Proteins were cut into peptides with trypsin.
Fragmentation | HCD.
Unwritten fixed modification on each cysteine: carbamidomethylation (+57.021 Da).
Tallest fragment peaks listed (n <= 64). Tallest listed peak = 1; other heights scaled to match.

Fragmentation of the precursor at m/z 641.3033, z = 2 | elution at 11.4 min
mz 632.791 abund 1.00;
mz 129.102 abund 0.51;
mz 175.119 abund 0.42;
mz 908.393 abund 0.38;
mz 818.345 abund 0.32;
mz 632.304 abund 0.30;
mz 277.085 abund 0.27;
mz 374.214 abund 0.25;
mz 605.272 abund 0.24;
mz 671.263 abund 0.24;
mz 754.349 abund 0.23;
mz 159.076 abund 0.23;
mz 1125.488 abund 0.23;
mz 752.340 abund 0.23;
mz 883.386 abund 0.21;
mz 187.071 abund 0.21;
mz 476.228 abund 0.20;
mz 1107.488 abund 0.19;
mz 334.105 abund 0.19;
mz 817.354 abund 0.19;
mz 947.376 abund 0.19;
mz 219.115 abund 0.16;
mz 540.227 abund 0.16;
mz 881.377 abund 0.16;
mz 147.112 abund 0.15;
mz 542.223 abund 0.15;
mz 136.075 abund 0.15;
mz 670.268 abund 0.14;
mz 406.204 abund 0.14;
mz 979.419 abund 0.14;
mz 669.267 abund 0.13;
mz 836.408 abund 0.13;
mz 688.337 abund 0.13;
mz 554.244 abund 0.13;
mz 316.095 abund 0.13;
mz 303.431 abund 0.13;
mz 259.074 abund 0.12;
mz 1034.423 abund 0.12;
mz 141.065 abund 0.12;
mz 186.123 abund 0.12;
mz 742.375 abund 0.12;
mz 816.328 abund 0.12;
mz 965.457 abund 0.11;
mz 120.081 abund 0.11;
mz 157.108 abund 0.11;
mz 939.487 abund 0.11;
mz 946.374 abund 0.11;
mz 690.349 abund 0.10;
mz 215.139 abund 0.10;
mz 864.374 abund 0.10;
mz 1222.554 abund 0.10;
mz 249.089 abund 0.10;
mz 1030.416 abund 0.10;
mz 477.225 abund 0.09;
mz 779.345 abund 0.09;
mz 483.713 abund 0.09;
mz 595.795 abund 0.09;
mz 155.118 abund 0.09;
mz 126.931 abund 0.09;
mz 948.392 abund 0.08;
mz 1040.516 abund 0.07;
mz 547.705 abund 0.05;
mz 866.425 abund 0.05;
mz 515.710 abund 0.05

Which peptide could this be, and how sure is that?
RCEFSVEAQR
Certainty: confident, 99%
Other possibilities: none

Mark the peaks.
120.08: immonium F; 157.11: y1-H2O; 175.12: y1; 374.21: y3; 554.24: b9 2+; 632.30: prec-H2O 2+; 632.79: prec-NH3 2+; 779.35: b6; 836.41: y7; 908.39: b7; 965.46: y8; 979.42: b8; 1107.49: b9; 1125.49: y9

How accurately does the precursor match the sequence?
The calculated value is m/z 641.3039, and the resulting error is -0.9 ppm.

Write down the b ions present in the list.
b6, b7, b8 and b9.

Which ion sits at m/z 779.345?
m/z: 779.345 | Ion: b6 | Description: the first 6 residues (RCEFSV), charge 1+